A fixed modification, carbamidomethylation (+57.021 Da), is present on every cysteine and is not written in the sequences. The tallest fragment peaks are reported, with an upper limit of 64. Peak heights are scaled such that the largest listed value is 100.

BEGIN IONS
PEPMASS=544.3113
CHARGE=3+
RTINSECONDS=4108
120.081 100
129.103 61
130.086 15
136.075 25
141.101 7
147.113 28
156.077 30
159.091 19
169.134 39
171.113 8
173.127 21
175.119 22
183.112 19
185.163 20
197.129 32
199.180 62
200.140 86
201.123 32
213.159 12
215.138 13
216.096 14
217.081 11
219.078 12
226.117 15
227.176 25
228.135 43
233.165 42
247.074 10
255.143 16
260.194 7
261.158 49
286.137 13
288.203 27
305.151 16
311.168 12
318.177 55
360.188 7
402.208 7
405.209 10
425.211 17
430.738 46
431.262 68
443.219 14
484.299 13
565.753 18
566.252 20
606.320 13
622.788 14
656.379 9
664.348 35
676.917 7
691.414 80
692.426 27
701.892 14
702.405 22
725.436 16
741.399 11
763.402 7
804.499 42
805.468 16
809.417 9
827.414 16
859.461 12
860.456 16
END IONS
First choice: NLTNPSTVIFLIGNK [almost certain, 99%]
Modified residues: none
Monoisotopic mass: 1629.9090 Da
Backbone bonds with an ion: 7 of 14
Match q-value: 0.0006
Source protein: Ras-related protein Rab-14 (PSYICH_LOCUS5984, A0A9P0G9K5)
Location: 111-125
Measured neutral mass: 1629.912 Da
Residues whose order the peaks leave open: N1-L2, T3-V8, F10-L11
Assignments:
m/z 147.113: y1
m/z 261.158: y2
m/z 318.177: y3
m/z 431.262: y4
m/z 691.414: y6
m/z 804.499: y7
m/z 702.405: y13^2
m/z 228.135: b2
m/z 129.103: y1-H2O
m/z 130.086: y1-NH3
m/z 311.168: b3-H2O
m/z 425.211: b4-H2O
m/z 809.417: b8-H2O
m/z 200.140: a2
m/z 171.113: internal IG
m/z 173.127: internal TV-CO
m/z 183.112: internal TV-H2O
m/z 185.163: internal VI-CO
m/z 197.129: internal LT-H2O
m/z 199.180: internal LI-CO
m/z 201.123: internal TV
m/z 213.159: internal VI
m/z 215.138: internal LT
m/z 216.096: internal TN
m/z 227.176: internal LI
m/z 120.081: imm. F

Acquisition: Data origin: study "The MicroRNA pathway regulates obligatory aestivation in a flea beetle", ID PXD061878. Species of origin: Psylliodes chrysocephalus. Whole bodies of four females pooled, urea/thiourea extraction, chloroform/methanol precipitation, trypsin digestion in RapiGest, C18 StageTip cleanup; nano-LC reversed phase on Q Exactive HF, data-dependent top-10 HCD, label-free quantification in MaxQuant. Conditions of this sample: material: whole body, adult females (pool of 4). Digestion enzyme: trypsin. Peptides were fragmented with HCD.